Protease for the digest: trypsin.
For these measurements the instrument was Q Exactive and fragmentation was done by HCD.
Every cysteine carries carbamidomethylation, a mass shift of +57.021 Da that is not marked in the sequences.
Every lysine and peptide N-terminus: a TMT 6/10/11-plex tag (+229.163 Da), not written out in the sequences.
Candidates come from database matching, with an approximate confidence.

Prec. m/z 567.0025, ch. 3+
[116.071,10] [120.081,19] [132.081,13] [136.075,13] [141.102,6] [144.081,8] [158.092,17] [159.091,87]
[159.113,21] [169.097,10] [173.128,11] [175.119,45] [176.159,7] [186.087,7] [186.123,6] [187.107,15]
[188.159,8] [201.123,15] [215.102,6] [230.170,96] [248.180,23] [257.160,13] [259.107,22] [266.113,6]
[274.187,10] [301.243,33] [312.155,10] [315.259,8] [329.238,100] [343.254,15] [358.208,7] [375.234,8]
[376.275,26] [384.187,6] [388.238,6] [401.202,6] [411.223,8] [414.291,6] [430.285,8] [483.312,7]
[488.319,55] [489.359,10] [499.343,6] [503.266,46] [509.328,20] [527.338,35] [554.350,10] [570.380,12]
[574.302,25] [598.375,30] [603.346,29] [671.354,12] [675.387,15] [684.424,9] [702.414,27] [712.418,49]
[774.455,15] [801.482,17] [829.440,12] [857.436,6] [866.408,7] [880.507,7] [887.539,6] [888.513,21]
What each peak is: 175.12 -> y1 +R | 274.19 -> y2 +V | 375.23 -> y3 +T | 488.32 -> y4 +L | 603.35 -> y5 +D | 702.41 -> y6 +V | 801.48 -> y7 +V | 888.51 -> y8 +S | 329.24 -> b1 +V | 527.34 -> b3 +PT | 598.38 -> b4 +A | 712.42 -> b5 +N | 158.09 -> y1-NH3 | 257.16 -> y2-NH3 | 358.21 -> y3-NH3 | 509.33 -> b3-H2O | 880.51 -> b7-H2O | 301.24 -> a1 | 499.34 -> a3 | 570.38 -> a4 | 684.42 -> a5 | 159.11 -> int. VS-CO | 169.10 -> int. VS-H2O | 173.13 -> int. TV-CO | 186.09 -> int. AN | 187.11 -> int. VS | 201.12 -> int. TV | 215.10 -> int. VD | 384.19 -> int. PTAN | 401.20 -> int. SVVD | 230.17 -> tag ion
Best match: VPTANVSVVDLTVR
Assignment confidence: 0.99
Molecular formula: C72[13C]4H132N19[15N]O23
Theoretical neutral mass: 1697.9879 Da
Mass error: -1.3 ppm
Intensity explained: 61%
Residues whose order the peaks leave open: P2-T3